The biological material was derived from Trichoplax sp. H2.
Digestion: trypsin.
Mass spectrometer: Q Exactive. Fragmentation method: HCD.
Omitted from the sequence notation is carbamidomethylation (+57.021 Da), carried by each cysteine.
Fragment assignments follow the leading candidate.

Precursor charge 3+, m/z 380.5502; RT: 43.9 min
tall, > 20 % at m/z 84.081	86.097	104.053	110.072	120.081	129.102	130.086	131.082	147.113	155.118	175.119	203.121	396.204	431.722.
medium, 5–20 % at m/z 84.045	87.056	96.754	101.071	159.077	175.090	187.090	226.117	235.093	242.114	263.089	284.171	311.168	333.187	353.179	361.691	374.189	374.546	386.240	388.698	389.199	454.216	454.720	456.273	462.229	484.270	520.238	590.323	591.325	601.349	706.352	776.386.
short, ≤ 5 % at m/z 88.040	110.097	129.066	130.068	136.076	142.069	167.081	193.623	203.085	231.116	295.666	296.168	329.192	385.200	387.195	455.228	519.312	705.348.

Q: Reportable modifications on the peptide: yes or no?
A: No modification to report.

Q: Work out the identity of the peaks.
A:
- immonium K-NH3, 84.081
- immonium L/I, 86.097
- immonium M, 104.053
- immonium H, 110.072
- y1-H2O, 129.102
- y1-NH3, 130.086
- y1, 147.113
- b5^2, 311.168
- b6-NH3^2, 353.179
- b6^2, 361.691
- precursor-H2O^3, 374.546
- b3, 385.200
- b7-H2O^2, 396.204
- b8-H2O^2, 431.722
- a4, 456.273
- b4, 484.270
- y5, 519.312
- b6-NH3, 705.348

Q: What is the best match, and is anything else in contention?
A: RPMVHTSALK (prob. 98%)

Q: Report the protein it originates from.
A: xanthine dehydrogenase (TRIADDRAFT_26606, B3S0Q9, Trichoplax adhaerens), residues 539 to 548.